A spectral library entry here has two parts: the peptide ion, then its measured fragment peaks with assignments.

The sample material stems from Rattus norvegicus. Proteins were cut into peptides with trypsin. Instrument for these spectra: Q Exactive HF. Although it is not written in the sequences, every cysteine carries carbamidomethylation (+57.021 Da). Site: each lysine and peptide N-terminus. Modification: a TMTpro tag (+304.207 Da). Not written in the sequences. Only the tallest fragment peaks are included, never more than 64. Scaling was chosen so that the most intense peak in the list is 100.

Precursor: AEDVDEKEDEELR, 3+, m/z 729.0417
158.092 1 y1-NH3
175.119 9 y1
230.170 6
233.180 2
271.176 2 y2-NH3
288.203 12 y2
305.214 3 tag ion
323.225 1
376.251 3 b1
417.245 3 y3
505.293 2 b2
546.288 17 y4
620.320 11 b3
661.314 5 y5
719.389 3 b4
790.357 2 y6
806.420 1 a5
834.415 9 b5
963.458 3 b6
1067.539 2
1190.563 3
1195.579 7
1222.659 3 y7
1333.690 1 y8-H2O
1351.701 13 y8
1368.681 1
1395.760 3 b7
1404.658 2
1409.673 6
1466.727 3 y9
1478.692 2
1483.708 4
1524.701 1
1524.801 3 b8
1565.796 12 y10
1639.829 9 b9
1680.823 3 y11
1741.791 2
1768.871 4 b10
1798.822 3
1809.864 3 y12
1845.813 2
1856.849 6
1862.838 2
1863.835 7
1868.857 1
1869.856 4
1869.918 3 a11
1872.866 3
1873.870 7
1876.872 4
1879.899 4 b11-H2O
1897.914 10 b11
1937.924 2
1952.936 3
1955.946 6
1993.953 1
2006.951 6
2010.968 16
2023.971 44
2028.986 100
2054.976 9
2166.096 2
2184.104 85
How sure: 99%

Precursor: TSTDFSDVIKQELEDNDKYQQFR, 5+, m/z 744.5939
110.071 19
120.081 100 imm(F)
136.076 19 imm(Y)
175.119 9 y1
230.170 12
233.180 5
305.215 26 tag ion
323.225 11
388.289 22
406.262 10 b1
428.262 7
440.283 6
451.320 43
461.305 16
493.295 7 b2
546.393 6 IK internal
550.389 9
561.370 7 KQ internal
576.332 8 b3-H2O
594.342 7 b3
598.389 9
607.338 9
685.421 13
690.411 6 KQE internal
709.369 90 b4
720.423 6
741.367 5 y5
778.480 7
821.468 6
840.372 7
856.436 12 b5
864.427 11
878.404 7
943.469 6 b6
1013.537 5
1018.556 6
1040.477 7 b7-H2O
1058.497 52 b7
1082.500 5
1157.566 9 b8
1173.672 14 y6
1247.624 6
1267.581 17
1333.660 6
1402.742 13 y8
1468.761 8
1488.786 6
1517.767 13 y9
1604.776 7
1646.810 17 y10
1698.867 9
1702.953 7 b10
1716.877 7
1759.894 27 y11
1888.936 10 y12
1930.953 5
1999.969 11 y13-NH3
2016.993 9 y13
2289.156 6
2293.176 16
2402.243 5
2407.262 6
2449.298 17 y14
2562.384 12 y15
How sure: 99%

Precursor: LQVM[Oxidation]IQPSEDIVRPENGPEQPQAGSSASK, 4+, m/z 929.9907
115.086 12
198.123 7 QP-CO internal
226.118 33 QP internal
230.170 6
242.150 5 IQ internal
297.155 17 PQA internal
305.214 6 tag ion
337.150 5 PEQ-H2O internal
354.177 8 QPQ internal
355.159 4 PEQ internal
418.298 18 b1
429.161 11 PSED internal
451.319 31 y1
538.352 67 y2
546.357 41 b2
609.389 39 y3
617.431 7 a3
645.425 68 b3
696.421 37 y4
728.463 12 b4-CH4SO
752.320 4
783.453 24 y5
792.460 100 b4
797.417 5
813.551 4
822.465 6 y6-H2O
840.474 58 y6
841.546 7 b5-CH4SO
858.573 4
877.550 5 a5
893.503 6 y7-H2O
905.545 29 b5
908.420 5
911.511 37 y7
969.605 20 b6-CH4SO
1033.603 39 b6
1039.572 6 y8
1101.588 4
1118.606 12 y9-H2O
1120.576 5
1136.623 65 y9
1246.671 5 y10-H2O
1420.671 10
1437.697 7
1520.732 5
1548.727 22
1766.012 10 b13-CH4SO
1830.009 29 b13
2056.106 6 b15
2170.150 9 b16
2227.171 9 b17
2389.272 13 b19-CH4SO
2425.271 5 a19
2436.248 5 b19-NH3
2453.266 28 b19
2471.293 4
2489.331 9
2500.297 7
2517.325 32 b20-CH4SO
2553.329 15 a20
2564.302 11 b20-NH3
2581.323 65 b20
2667.325 8 y23-NH3
2684.343 21 y23
How sure: 99%

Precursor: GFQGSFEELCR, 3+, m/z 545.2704
110.071 6
112.087 1 imm(R-NH3)
116.071 2
117.066 2
120.081 100 imm(F)
136.076 2
158.092 3 y1-NH3
169.061 4
172.076 2
175.119 16 y1
189.102 2
207.113 9 SF-CO internal
210.087 2
230.170 3
235.108 2 SF internal
238.082 2
241.082 2 EE-H2O internal
246.124 3
249.123 6 FE-CO internal
259.092 3 EE internal
263.669 2
274.119 4
277.118 6 FE internal
305.214 4 tag ion
318.123 13 y2-NH3
323.225 3
335.149 13 y2
347.696 4
357.156 3
361.233 2
362.236 44 b1
382.207 1
385.153 2
398.218 2
406.161 3 FEE internal
431.207 4 y3-NH3
448.233 21 y3
451.320 4
481.309 17 a2
508.299 2
509.304 58 b2
526.331 26
559.266 5 y4-H2O
577.276 41 y4
609.367 4 a3
637.363 24 b3
666.384 2
677.357 5 b4-NH3
688.306 14 y5-H2O
694.384 21 b4
706.318 58 y5
736.395 3
746.379 5
753.420 7 a5
763.406 15 b5-H2O
764.391 7 b5-NH3
781.416 15 b5
853.386 34 y6
865.452 3
882.478 2
922.406 2 y7-H2O
940.419 12 y7
979.428 7 y8-H2O
997.440 27 y8
How sure: 99%

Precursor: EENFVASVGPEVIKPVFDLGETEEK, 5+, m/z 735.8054
110.071 8
120.081 77 imm(F)
136.076 13
155.082 10 GP internal
159.092 6
169.133 10 PV-CO internal
197.129 8 PV internal
199.108 7 PE-CO internal
201.123 5
203.103 5 ET-CO internal
213.087 5 ET-H2O internal
227.103 15 PE internal
230.170 9
231.098 6 ET internal
233.180 4
240.134 6
284.125 13 GPE internal
305.215 24 tag ion
323.225 5
326.171 12 PEV internal
355.198 6
383.193 7 VGPE internal
388.289 27
418.299 8
434.256 7 b1
451.320 57 y1
459.224 13 PVFD internal
461.304 16
546.358 4
546.393 11 IK internal
562.352 10 y2-H2O
563.300 9 b2
564.404 6
574.389 9
580.362 36 y2
602.420 14
631.411 9
645.462 6 VIK internal
677.343 78 b3
691.395 4 y3-H2O
697.409 8
709.405 15 y3
715.504 4
716.508 12
738.343 4
786.541 7
787.544 24
794.403 4
796.416 15 a4
810.453 17 y4
824.411 100 b4
871.559 16 PEVIK internal
891.523 7
923.480 27 b5
928.579 13
994.517 13 b6
996.518 11 y6
1004.612 5
1063.538 24 b7-H2O
1081.550 7 b7
1109.602 4 y7
1237.643 4 b9
1567.819 6 y11
2000.121 4 y12
How sure: 99%